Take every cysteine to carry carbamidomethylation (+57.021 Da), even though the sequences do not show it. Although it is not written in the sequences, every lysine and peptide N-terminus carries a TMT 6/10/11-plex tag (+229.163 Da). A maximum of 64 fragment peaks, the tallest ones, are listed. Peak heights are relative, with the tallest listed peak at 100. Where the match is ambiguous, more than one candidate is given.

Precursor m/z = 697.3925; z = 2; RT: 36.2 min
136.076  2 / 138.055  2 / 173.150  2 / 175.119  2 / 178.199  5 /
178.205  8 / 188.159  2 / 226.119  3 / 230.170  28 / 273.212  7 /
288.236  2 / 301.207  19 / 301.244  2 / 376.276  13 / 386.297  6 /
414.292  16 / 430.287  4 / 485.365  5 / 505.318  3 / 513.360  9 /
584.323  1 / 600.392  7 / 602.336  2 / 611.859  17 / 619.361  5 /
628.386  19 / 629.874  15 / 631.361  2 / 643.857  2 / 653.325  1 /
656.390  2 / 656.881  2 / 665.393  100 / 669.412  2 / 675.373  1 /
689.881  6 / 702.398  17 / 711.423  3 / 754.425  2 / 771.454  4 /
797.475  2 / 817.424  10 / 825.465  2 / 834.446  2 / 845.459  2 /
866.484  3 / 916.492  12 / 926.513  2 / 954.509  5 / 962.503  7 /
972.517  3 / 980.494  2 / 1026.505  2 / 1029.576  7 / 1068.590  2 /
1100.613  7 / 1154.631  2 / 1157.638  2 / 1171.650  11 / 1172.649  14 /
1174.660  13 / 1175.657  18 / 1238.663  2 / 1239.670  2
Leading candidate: AIVDM[Oxidation]NEK
Reliability: secure
Modified residues: oxidation on M5 | Molecular formula: C54[13C]8H106N12[15N]2O19S | Intensity explained: 61% | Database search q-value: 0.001 | Protein: Serpin A11 (Serpina11, Q8CIE0) | Protein positions: 362-369 | Species: Mus musculus | Precursor neutral mass: 1392.770 Da | Order taken from the database: none
Fragment matches:
p-CH4SO++: 665.393
intact tag: 230.170
b_1: 301.207
b_4: 628.386
y_4-CH4SO: 702.398
b_2: 414.292
y_1: 376.276
y_6-CH4SO: 916.492
y_5-CH4SO: 817.424
b_3: 513.360
a_1: 273.212
a_4: 600.392
y_7-CH4SO: 1029.576
a_2: 386.297
a_3: 485.365
y_3: 619.361
b_7-CH4SO: 954.509
b_5-CH4SO: 711.423
y_2: 505.318
b_6-CH4SO: 825.465
y_6: 980.494
y_3-NH3: 602.336

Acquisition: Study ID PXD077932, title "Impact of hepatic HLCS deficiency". Material from Mus musculus was analysed. Recorded for this sample: run type: fraction series; material: liver; genotype: Hlcs floxed; time: 24 h fasted; tmt mix: eGFP-injected control and iCre-injected Hlcs liver knockout; fraction: 13. Digest: trypsin. Instrument used: Orbitrap Fusion Lumos. Fragmentation used: HCD.